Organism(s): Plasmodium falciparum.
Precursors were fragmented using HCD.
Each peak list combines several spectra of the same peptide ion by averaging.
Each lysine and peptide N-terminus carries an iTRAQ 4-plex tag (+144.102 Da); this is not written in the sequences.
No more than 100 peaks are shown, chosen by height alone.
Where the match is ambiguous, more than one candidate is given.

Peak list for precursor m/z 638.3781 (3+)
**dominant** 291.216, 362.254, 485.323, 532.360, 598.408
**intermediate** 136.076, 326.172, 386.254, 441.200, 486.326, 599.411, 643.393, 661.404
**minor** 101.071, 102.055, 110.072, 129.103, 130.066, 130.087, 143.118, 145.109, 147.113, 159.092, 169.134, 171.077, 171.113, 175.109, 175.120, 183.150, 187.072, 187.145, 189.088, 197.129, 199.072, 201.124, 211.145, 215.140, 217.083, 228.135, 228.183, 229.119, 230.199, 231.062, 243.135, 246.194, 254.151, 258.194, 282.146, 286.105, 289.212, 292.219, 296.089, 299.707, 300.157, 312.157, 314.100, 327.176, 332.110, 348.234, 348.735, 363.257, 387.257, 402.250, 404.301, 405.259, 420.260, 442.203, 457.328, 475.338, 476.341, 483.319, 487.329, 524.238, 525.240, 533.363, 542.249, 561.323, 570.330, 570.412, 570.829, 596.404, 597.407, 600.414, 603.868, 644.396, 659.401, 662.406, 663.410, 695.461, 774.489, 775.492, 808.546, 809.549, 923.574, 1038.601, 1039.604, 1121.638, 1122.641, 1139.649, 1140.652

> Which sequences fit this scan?
IQVLPIDDTIEGLAK 0.99

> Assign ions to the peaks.
y1 291.216
y2 362.254
y3 475.338
y4 532.360
y5 661.404
y6 774.489
b1 258.194
b2 386.254
b3 485.323
b4 598.408
b5 695.461
b6 808.546
b7 923.574
b8 1038.601
b9 1139.649
y5-H2O 643.393
b9-H2O 1121.638
a1 230.199
a3 457.328
a4 570.412
internal GL-CO 143.118
internal GL 171.113
internal LP-CO 183.150
internal EG 187.072
internal TI-CO 187.145
internal DT-CO 189.088
internal TI-H2O 197.129
internal DT-H2O 199.072
internal ID-CO 201.124
internal LP 211.145
internal TI 215.140
internal DT 217.083
internal QV 228.135
internal ID 229.119
internal DD 231.062
internal IE 243.135
internal IEG-H2O 282.146
internal IEG 300.157
internal DDT-H2O 314.100
internal PID 326.172
internal DDT 332.110
internal PIDD 441.200
internal PIDDT 542.249
Q immonium 101.071
E immonium 102.055
whole tag 145.109
y1 M+1 292.219
internal PID M+1 327.176
y2 M+1 363.257
b2 M+1 387.257
internal PIDD M+1 442.203
y3 M+1 476.341
b3 M+1 486.326
b3 M+2 487.329
y4 M+1 533.363
b4 M+1 599.411
b4 M+2 600.414
y5-H2O M+1 644.396
y5 M+1 662.406
y5 M+2 663.410
y6 M+1 775.492
b6 M+1 809.549
b8 M+1 1039.604
b9-H2O M+1 1122.641
b9 M+1 1140.652

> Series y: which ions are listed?
y1, y2, y3, y4, y5 and y6.

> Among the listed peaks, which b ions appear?
b1, b2, b3, b4, b5, b6, b7, b8 and b9.

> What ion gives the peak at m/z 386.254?
At m/z 386.254 the ion is b2, which denotes the first 2 residues (IQ), charge 1+.